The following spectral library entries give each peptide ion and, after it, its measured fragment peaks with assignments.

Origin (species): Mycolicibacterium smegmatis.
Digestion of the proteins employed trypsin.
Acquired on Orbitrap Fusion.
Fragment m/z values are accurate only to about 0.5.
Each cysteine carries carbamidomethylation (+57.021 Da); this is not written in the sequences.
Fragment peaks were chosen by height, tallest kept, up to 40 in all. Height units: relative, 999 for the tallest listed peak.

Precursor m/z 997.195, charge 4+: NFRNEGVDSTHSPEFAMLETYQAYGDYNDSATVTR
129.04	121	?
136.12	999	imm Y
175.07	186	y1
187.04	154	?
216.04	223	?
237.20	139	?
243.15	134	?
259.09	154	y2-NH3
276.20	124	y2
292.19	128	?
360.23	126	?
629.33	153	b11(2+)
634.39	430	y6
664.67	167	?
672.90	242	b12(2+)
673.85	199	?
776.48	165	?
786.12	247	b14(2+)
846.53	157	?
850.99	175	?
859.62	597	b15(2+)
863.52	162	y8
885.65	177	?
886.67	235	?
895.19	969	b16(2+)
895.98	293	?
932.46	235	b8
960.32	351	b17(2+)
961.15	454	?
962.00	208	?
1017.22	160	b18(2+)
1026.52	181	y9
1027.48	123	y9 M+1
1081.69	141	b19(2+)
1110.35	130	?
1123.62	123	?
1141.52	154	y10
1170.36	159	?
1198.57	310	y11
1199.64	235	y11 M+1
ID confidence: very strong